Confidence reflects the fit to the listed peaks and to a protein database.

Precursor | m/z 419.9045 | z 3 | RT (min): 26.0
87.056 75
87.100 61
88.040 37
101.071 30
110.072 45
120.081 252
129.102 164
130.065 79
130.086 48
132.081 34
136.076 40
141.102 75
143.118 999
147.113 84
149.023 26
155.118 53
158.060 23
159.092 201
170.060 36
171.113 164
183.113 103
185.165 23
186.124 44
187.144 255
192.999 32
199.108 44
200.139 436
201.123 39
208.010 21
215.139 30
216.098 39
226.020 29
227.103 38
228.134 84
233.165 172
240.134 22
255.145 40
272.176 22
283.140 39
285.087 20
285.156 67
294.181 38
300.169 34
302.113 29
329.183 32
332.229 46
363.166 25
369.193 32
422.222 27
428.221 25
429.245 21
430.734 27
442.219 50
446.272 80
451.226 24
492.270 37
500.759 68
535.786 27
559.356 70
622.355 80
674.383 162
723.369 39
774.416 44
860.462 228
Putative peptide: GINLWDINGKK, 0.99
Mods: none; Calculated monoisotopic mass: 1256.6877 Da; Precursor mass error: +3.1 ppm; Species: Acetivibrio thermocellus; Neutral mass: 1256.692 Da; Order not fixed by the main ion series: G1-I2, G9-K10
Ions assigned: 147.11 is y1; 332.23 is y3; 446.27 is y4; 559.36 is y5; 674.38 is y6; 860.46 is y7; 430.73 is y7^2+; 171.11 is b2; 285.16 is b3; 129.10 is y1-H2O; 130.09 is y1-NH3; 429.25 is y4-NH3; 329.18 is y6-NH3^2+; 422.22 is y7-NH3^2+; 535.79 is y9-NH3^2+; 143.12 is a2; 186.12 is internal GK; 200.14 is internal IN-CO; 228.13 is internal IN; 272.18 is internal LW-CO; 300.17 is internal LW; 302.11 is internal WD; 87.06 is immonium N; 88.04 is immonium D; 159.09 is immonium W

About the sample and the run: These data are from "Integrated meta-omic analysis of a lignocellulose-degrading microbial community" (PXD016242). Recorded for this sample: organism: SEM1b microbial consortium (Ruminiclostridium thermocellum, Coprothermobacter proteolyticus, Methanothermobacter thermautotrophicus and others); material: cells from culture; medium: spruce cellulose medium; time: 38 h. Enzymatic digestion was performed using trypsin. Acquisition: HCD on Q Exactive.